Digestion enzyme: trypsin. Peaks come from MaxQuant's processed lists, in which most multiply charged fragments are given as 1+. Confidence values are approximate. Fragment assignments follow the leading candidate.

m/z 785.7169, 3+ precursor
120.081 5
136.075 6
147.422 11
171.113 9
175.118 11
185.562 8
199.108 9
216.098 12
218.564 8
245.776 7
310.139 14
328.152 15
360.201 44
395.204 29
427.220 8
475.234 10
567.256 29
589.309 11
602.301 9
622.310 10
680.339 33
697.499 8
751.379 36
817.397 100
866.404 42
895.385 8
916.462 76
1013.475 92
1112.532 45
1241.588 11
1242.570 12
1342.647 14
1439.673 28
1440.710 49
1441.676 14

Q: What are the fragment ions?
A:
m/z 817.40: b7
m/z 1013.48: y8
m/z 916.46: b8
m/z 1112.53: y9
m/z 360.20: y3
m/z 866.40: y7
m/z 751.38: y6
m/z 680.34: b6
m/z 567.26: b5
m/z 1439.67: y12
m/z 328.15: internal-PTE
m/z 1342.65: y11
m/z 310.14: internal-PTE-H2O
m/z 216.10: b2
m/z 1241.59: y10
m/z 175.12: y1
m/z 622.31: b11²⁺
m/z 475.23: y4
m/z 171.11: internal-PT-CO
m/z 199.11: internal-PT
m/z 427.22: internal-VPTE
m/z 136.08: immonium Y
m/z 120.08: immonium F

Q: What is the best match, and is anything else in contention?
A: SQVHDIHVPTEVFDYIDQGR, probability 0.99